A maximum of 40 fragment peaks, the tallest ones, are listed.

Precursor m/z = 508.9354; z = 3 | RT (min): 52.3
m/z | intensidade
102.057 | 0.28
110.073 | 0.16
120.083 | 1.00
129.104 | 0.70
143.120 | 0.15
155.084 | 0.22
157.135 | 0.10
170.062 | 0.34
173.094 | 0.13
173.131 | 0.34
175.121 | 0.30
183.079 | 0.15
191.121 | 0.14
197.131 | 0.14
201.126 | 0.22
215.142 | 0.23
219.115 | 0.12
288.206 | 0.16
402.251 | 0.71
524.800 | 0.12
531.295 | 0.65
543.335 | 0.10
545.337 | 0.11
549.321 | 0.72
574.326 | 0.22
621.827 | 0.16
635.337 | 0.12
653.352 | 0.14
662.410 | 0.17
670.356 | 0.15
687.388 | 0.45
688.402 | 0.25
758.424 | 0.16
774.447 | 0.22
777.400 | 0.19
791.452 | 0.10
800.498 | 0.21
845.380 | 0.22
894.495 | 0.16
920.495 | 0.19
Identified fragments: 175.121: y1, 288.206: y2, 402.251: y3, 549.321: y4, 662.410: y5, 791.452: y6, 920.495: y7, 524.800: y8++, 183.079: b2-H2O, 845.380: b7-H2O, 102.057: a1, 173.094: a2, 120.083: imm. F
Call: EAEFKEELFNLR (99%)
Mods: none
Molecular formula: C69H105N17O22
Calculated monoisotopic mass: 1523.7620 Da
Intensity explained: 41%
Measured neutral mass: 1523.784 Da
Residues the ladder does not order: E1-F4

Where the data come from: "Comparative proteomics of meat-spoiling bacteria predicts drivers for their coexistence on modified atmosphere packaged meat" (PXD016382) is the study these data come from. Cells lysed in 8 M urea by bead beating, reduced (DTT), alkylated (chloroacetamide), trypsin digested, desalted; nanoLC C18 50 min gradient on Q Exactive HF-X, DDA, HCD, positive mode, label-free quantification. Sample conditions: material: bacterial cells; medium: meat simulation medium; time: exponential growth phase. Digest: trypsin. Instrument = Q Exactive HF-X; fragmentation = HCD.